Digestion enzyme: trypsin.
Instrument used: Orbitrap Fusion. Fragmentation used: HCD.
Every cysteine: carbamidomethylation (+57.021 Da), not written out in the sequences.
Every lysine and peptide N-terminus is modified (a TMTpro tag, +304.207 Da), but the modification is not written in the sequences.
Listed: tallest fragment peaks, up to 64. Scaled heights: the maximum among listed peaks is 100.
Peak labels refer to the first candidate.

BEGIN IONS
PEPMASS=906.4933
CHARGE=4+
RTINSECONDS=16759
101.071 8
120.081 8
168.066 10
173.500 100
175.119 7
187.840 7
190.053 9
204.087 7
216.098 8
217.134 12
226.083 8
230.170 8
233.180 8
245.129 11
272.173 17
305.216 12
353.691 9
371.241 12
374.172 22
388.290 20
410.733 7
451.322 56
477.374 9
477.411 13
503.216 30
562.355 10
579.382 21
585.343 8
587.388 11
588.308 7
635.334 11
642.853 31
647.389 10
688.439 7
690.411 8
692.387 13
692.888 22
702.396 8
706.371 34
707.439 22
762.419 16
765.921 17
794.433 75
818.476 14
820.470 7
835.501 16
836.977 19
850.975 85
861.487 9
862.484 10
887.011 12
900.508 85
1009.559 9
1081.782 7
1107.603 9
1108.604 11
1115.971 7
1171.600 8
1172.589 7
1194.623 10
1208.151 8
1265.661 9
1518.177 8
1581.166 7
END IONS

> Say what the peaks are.
y1 +K (451.322); y2 +Q (579.382); y3 +Q (707.439); y4 +Q (835.501); y7 +GSQ (1107.603); b5(2+) (585.343); b6(2+) +D (642.853); b7(2+) +V (692.387); b8(2+) +F (765.921); b9(2+) +G (794.433); b10(2+) +L (850.975); b11(2+) +V (900.508); b16(2+) (1208.151); y2-NH3 (562.355); y3-NH3 (690.411); y4-NH3 (818.476); y15-H2O(2+) (1009.559); int(SQ) (216.098); int(PF-CO) (217.134); int(PF) (245.129); int(PFE) (374.172); int(PFEE) (503.216); immonium Q (101.071); immonium F (120.081); tag ion (305.216); b7(2+)+i (692.888); y7+i (1108.604)

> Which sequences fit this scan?
SESKEDVFGLVPFEEITGSQQQQK (confidence 99%)

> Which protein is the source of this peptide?
BMP-2-inducible protein kinase (Bmp2k, Q91Z96), residues 927 to 950.